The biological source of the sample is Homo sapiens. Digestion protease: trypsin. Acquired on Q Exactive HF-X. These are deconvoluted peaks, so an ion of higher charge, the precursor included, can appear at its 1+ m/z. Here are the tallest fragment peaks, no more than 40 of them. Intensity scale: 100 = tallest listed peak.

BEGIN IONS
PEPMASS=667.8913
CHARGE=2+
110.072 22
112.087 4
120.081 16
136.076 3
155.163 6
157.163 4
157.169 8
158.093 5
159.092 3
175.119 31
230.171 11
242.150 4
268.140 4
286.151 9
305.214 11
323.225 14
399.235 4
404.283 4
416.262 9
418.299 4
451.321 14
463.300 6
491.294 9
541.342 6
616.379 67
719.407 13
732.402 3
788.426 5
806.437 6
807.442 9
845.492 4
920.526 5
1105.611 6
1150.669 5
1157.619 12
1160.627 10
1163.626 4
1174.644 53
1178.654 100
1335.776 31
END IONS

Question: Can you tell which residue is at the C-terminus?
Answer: Residue: arginine (R).

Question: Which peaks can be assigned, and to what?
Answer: y1 175.119 | y3 416.262 | y5 616.379 | b1 491.294 | b3 719.407 | b4 806.437 | y1-17 158.093 | y2-17 286.151 | y3-17 399.235 | b4-18 788.426 | a1 463.300 | imm. R-17 112.087 | imm. W 159.092 | whole tag 305.214

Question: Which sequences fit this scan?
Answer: (tmtpro)-WIDSIIQR
Probability: 98%
Other candidates: none

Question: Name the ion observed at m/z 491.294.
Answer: At m/z 491.294: b1, corresponding to the first residue (W), charge 1+.

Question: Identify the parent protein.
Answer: Neutrophil elastase (ELANE, P08246), residues 241 to 248.

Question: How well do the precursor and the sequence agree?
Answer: The theoretical value, m/z 667.8912, yields a relative error of +0.1 ppm.

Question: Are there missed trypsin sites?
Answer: None.